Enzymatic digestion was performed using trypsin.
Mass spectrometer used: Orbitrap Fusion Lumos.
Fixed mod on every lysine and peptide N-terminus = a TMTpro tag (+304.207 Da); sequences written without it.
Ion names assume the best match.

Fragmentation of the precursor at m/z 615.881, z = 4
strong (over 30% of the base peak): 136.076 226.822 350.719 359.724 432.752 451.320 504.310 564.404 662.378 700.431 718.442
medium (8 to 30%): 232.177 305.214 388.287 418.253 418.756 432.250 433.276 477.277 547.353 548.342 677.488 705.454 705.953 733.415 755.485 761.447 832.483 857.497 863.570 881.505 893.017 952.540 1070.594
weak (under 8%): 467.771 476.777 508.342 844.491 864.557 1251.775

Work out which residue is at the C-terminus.
K, that is, lysine.

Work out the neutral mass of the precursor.
Computed: 2459.495 Da. Method: (m/z − 1.00728) × 4.

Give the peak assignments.
ion	m/z
y2	564.404
y1	451.320
Y immonium	136.076
b4-H2O	700.431
b4	718.442
b2	504.310
internal-NKD	662.378
b1	433.276
b6	952.540
cleaved tag	305.214
y3	677.488
y7 2+ isotope	705.953
y7 2+	705.454
internal-NKDA	733.415
b5	881.505
internal-NK	547.353
internal-VNKD	761.447

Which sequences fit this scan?
QALTYAVNKDAIIK
Assignment confidence: very high